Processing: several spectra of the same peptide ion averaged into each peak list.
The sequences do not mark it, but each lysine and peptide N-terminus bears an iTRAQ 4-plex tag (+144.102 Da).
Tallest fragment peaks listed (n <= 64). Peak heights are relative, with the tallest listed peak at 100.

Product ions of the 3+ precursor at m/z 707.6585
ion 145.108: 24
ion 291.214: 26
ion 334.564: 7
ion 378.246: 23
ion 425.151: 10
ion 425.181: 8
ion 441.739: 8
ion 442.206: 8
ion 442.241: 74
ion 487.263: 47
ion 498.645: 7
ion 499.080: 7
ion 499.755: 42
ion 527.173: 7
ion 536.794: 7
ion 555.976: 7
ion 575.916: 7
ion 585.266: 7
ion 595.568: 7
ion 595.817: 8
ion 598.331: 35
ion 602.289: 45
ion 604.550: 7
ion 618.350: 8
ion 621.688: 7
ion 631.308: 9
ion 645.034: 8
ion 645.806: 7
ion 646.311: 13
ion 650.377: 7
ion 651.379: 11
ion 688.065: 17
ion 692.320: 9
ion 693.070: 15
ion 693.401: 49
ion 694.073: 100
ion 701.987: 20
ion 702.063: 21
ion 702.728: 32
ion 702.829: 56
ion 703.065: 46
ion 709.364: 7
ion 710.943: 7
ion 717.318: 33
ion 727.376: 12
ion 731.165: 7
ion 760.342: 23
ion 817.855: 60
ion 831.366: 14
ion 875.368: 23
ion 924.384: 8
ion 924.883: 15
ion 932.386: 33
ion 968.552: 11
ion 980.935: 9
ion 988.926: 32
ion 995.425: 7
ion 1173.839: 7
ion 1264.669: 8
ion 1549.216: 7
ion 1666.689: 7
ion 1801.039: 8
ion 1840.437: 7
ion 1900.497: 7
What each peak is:
* 291.214 = y(1)
* 378.246 = y(2)
* 598.331 = y(4)
* 727.376 = y(5)
* 442.241 = y(6)^2+
* 499.755 = y(7)^2+
* 645.806 = y(9)^2+
* 702.829 = y(10)^2+
* 760.342 = y(11)^2+
* 817.855 = y(12)^2+
* 875.368 = y(13)^2+
* 932.386 = y(14)^2+
* 487.263 = b(3)
* 602.289 = b(4)
* 717.318 = b(5)
* 831.366 = b(6)
* 709.364 = y(5)-H2O
* 585.266 = b(4)-NH3
* 701.987 = prec-NH3^3+
* 145.108 = tag ion
Interpretation: LNDDDNYEDREGYSK (prob. 99%)
Calculated mass: 2119.9538 Da
Order not fixed by the main ion series: Y7-E8, G12-Y13

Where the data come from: The biological material was derived from Plasmodium falciparum. Peptides were fragmented with HCD.